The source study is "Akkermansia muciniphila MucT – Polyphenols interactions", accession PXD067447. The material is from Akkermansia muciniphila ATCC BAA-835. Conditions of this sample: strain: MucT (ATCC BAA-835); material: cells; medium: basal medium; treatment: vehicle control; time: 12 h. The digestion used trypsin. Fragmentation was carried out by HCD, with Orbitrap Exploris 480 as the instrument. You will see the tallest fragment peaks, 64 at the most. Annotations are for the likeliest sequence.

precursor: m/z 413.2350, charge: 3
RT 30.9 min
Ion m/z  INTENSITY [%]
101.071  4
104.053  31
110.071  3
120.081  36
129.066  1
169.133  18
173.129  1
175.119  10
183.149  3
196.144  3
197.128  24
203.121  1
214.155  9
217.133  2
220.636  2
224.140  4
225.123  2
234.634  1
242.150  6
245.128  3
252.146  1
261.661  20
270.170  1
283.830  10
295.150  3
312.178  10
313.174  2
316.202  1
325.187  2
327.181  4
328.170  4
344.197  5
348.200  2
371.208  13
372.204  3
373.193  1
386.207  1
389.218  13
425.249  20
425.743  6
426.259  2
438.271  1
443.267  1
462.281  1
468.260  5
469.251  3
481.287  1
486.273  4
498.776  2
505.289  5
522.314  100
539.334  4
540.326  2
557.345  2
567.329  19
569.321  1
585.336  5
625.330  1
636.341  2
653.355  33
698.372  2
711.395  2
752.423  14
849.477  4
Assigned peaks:
ion	m/z
y1	175.119
y2	312.178
y4	522.314
y4++	261.661
y5	653.355
y5++	327.181
y6	752.423
y7	849.477
y7+++	283.830
y8++	498.776
b2	242.150
b3	389.218
b4	486.273
b5	585.336
y2-NH3	295.150
y4-NH3	505.289
b2-H2O	224.140
b2-NH3	225.123
b3-H2O	371.208
b4-H2O	468.260
b5-H2O	567.329
b6-H2O	698.372
a1	101.071
a2	214.155
a5	557.345
int PV-CO	169.133
int PV	197.128
int FP-CO	217.133
int FP	245.128
int PVM	328.170
int FPV	344.197
int PLH	348.200
imm. M	104.053
imm. H	110.071
imm. F	120.081
Top candidate: QLFPVMPLHR
Confidence: confident, 99%
Modifications: none; Mass error: +2.4 ppm; From protein: Biosynthetic arginine decarboxylase (speA, B2UM33); Location: 487-496; Precursor neutral mass: 1236.683 Da; Order taken from the database: Q1-L2, P7-L8